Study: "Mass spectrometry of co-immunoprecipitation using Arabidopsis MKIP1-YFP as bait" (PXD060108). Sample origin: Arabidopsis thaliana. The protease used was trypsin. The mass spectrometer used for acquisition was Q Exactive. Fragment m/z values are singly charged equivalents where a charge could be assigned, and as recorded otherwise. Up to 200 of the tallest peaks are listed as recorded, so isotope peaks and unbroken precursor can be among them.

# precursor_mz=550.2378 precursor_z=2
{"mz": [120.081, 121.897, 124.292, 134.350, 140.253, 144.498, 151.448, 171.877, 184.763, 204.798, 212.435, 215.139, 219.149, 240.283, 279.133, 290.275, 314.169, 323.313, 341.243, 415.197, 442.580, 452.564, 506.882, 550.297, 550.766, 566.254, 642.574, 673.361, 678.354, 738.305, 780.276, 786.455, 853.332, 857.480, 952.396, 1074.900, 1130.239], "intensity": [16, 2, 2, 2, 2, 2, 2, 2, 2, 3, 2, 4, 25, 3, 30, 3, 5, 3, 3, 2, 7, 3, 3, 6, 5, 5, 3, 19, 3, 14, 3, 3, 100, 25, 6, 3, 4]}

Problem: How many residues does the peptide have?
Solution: 9 residues long.

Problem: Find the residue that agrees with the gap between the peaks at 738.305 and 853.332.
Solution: A residue mass of 115.027, that of aspartate (D), matches the observed gap of 115.027.

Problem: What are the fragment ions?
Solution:
mz,ion
853.332,y7
219.149,a2
120.081,immonium F
738.305,y6
952.396,y8
566.254,y4

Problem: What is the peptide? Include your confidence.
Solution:
1. FVDGDDEFR | almost certain

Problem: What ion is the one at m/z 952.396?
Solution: The signal at m/z 952.396 is annotated y8: the last 8 residues (VDGDDEFR), charge 1+.